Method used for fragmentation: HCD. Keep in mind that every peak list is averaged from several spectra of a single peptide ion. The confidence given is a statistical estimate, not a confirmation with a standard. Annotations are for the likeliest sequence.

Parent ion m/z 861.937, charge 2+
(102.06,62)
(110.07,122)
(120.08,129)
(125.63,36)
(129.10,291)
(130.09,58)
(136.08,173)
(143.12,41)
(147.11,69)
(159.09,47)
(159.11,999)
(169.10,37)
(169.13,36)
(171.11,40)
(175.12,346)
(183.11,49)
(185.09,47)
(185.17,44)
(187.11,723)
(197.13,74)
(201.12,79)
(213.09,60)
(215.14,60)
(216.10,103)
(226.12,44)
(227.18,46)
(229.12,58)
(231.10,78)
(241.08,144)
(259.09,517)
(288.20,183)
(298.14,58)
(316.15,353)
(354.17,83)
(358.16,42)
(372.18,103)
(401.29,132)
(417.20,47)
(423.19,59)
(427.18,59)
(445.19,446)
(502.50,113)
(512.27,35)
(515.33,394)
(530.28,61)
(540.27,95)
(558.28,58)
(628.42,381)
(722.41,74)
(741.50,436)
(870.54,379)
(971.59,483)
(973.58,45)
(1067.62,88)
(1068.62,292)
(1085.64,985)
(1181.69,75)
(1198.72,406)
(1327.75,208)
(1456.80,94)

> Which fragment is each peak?
102.06,imm. E
169.10,b2-H3PO4
175.12,y1
201.12,int. VE-CO
213.09,int. TE-H2O
216.10,int. NT
227.18,int. LL
229.12,int. VE
231.10,int. TE
241.08,int. EE-H2O
259.09,int. EE
288.20,y2
298.14,b3-H3PO4
354.17,int. EEL-H2O
358.16,int. VEE
372.18,int. EEL
401.29,y3
427.18,b4-H3PO4
515.33,y4
540.27,b5-H3PO4
628.42,y5
741.50,y6
870.54,y7
971.59,y8
1067.62,y9-H2O
1068.62,y9-NH3
1085.64,y9
1181.69,y10-NH3
1198.72,y10
1327.75,y11
1456.80,y12

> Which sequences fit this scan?
* S(+79.97)VEELNTELLNLLR	99%

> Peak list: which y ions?
y1, y2, y3, y4, y5, y6, y7, y8, y9, y10, y11 and y12.

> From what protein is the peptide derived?
Large ribosomal subunit protein uL29 (rpmC, P0A7M6), residues 10 to 23.

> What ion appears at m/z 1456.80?
The annotation at m/z 1456.80 is y12, which stands for the last 12 residues (EELNTELLNLLR), charge 1+.